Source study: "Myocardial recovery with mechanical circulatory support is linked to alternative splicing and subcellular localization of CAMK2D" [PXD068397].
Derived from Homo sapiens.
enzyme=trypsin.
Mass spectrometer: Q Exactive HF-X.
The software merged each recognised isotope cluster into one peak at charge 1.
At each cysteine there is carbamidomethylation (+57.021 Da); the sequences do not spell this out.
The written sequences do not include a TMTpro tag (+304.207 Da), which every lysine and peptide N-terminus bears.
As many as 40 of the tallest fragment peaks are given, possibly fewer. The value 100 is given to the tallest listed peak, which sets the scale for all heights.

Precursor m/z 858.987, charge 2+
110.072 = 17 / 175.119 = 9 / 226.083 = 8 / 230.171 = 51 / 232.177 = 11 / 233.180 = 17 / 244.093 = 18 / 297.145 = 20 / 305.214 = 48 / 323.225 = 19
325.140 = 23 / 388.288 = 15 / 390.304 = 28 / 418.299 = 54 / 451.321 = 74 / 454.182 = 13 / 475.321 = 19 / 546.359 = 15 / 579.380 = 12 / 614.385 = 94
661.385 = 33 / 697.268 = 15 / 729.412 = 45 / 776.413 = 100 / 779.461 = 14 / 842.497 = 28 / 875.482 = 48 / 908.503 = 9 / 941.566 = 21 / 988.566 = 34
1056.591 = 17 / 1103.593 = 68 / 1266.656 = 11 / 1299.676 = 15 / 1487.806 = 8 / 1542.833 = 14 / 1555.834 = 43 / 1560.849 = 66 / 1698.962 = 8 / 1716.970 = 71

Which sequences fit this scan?
LGADDVIDYK, probability 99%

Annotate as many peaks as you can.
{"b5": 776.413, "y2": 614.385, "y1": 451.321, "prec": 1716.970, "b8": 1103.593, "b1": 418.299, "b6": 875.482, "intact tag": 305.214, "y3": 729.412, "b7": 988.566, "b4": 661.385, "y4": 842.497, "a1": 390.304, "y5": 941.566, "b2": 475.321, "int(GAD)": 244.093, "y6": 1056.591, "b3": 546.359, "y9": 1299.676, "b9": 1266.656}